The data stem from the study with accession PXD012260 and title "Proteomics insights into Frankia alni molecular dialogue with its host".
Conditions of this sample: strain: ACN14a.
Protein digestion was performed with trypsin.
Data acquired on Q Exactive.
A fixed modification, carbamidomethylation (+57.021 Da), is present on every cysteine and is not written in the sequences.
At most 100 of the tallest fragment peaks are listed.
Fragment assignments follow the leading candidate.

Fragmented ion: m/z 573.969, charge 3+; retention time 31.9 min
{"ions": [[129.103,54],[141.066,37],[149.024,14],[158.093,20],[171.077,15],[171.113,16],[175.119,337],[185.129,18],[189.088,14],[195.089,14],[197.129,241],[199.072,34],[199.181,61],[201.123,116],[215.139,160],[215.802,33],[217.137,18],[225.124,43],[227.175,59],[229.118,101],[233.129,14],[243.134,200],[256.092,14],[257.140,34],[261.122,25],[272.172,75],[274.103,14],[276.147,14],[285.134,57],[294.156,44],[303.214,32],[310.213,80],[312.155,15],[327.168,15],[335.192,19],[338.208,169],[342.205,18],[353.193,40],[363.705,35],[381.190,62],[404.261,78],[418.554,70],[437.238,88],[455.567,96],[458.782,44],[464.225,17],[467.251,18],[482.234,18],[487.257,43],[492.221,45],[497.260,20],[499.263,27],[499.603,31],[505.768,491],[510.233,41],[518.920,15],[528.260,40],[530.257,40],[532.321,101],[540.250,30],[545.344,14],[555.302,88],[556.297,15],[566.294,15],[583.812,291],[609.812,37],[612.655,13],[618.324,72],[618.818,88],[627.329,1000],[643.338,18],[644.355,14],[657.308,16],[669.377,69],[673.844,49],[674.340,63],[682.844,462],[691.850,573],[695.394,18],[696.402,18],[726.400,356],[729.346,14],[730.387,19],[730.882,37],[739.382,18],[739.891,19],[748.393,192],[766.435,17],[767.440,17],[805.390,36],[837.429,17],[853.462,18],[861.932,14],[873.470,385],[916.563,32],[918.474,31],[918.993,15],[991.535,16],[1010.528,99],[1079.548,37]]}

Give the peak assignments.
[(175.119, "y1 +R"), (303.214, "y2 +K"), (404.261, "y3 +T"), (532.321, "y4 +Q"), (669.377, "y5 +H"), (335.192, "y5++"), (726.400, "y6 +G"), (363.705, "y6++"), (873.470, "y7 +F"), (437.238, "y7++"), (1010.528, "y8 +H"), (505.768, "y8++"), (555.302, "y9++ +V"), (583.812, "y10++ +G"), (627.329, "y11++ +S"), (691.850, "y12++ +E"), (748.393, "y13++ +L"), (499.263, "y13+++"), (225.124, "b2 +[Gln->pyro-Glu]-QL"), (338.208, "b3 +L"), (467.251, "b4 +E"), (158.093, "y1-NH3"), (618.324, "y11-H2O++"), (618.818, "y11-NH3++"), (682.844, "y12-H2O++"), (739.382, "y13-H2O++"), (197.129, "a2"), (310.213, "a3"), (195.089, "internal GH"), (199.181, "internal LL-CO"), (215.139, "internal LE-CO"), (227.175, "internal LL"), (243.134, "internal LE"), (256.092, "internal ESG-H2O"), (257.140, "internal HF-CO"), (274.103, "internal ESG"), (285.134, "internal HF"), (294.156, "internal GVH"), (381.190, "internal SGVH")]

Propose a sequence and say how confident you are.
[Gln->pyro-Glu]-QLLESGVHFGHQTKR
Confidence in the match: 99%